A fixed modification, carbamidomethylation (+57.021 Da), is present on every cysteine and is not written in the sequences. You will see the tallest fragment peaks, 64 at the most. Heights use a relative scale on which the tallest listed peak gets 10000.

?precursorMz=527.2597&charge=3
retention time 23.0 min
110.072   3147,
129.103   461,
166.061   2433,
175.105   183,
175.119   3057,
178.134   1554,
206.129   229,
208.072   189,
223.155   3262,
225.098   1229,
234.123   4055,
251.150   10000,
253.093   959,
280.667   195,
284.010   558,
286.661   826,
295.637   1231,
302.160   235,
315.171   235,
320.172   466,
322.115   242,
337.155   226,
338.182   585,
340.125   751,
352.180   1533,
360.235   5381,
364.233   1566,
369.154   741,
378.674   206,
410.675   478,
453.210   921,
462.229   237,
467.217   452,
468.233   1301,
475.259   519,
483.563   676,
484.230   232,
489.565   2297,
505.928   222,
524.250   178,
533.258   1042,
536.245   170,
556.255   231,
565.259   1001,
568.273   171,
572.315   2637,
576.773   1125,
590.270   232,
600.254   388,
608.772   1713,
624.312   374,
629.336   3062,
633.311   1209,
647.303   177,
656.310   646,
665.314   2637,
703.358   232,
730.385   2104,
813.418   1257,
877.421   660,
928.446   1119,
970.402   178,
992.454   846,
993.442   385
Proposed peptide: LHISHDM[Oxidation]TGPDGKR [99%]
Formula: C65H106N22O22S
Calculated mass: 1578.7573 Da
Error: -0.0 ppm
Cleavages seen: 12 of 13
Organism: Homo sapiens
Residues whose order the peaks leave open: G12-K13
Assigned peaks: 175.119: y1 +R; 360.235: y3 +GK; 475.259: y4 +D; 572.315: y5 +P; 286.661: y5²⁺; 629.336: y6 +G; 315.171: y6²⁺; 730.385: y7 +T; 877.421: y8 +M[Oxidation]; 992.454: y9 +D; 565.259: y10²⁺ +H; 608.772: y11²⁺ +S; 665.314: y12²⁺ +I; 489.565: y13³⁺ +H; 251.150: b2 +LH; 364.233: b3 +I; 703.358: b6 +SHD; 352.180: b6²⁺; 813.418: y8-CH4SO; 928.446: y9-CH4SO; 533.258: y10-CH4SO²⁺; 556.255: y10-H2O²⁺; 576.773: y11-CH4SO²⁺; 600.254: y11-NH3²⁺; 633.311: y12-CH4SO²⁺; 656.310: y12-H2O²⁺; 467.217: b8-H2O²⁺; 223.155: a2; 505.928: p-CH4SO³⁺; 225.098: int(SH); 253.093: int(HD); 320.172: int(HIS-H2O); 322.115: int(SHD-H2O); 338.182: int(HIS); 340.125: int(SHD); 453.210: int(ISHD); 110.072: imm(H)

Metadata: Sample source (organism): Homo sapiens. Digestion of the proteins employed trypsin. For these spectra the fragmentation method was HCD.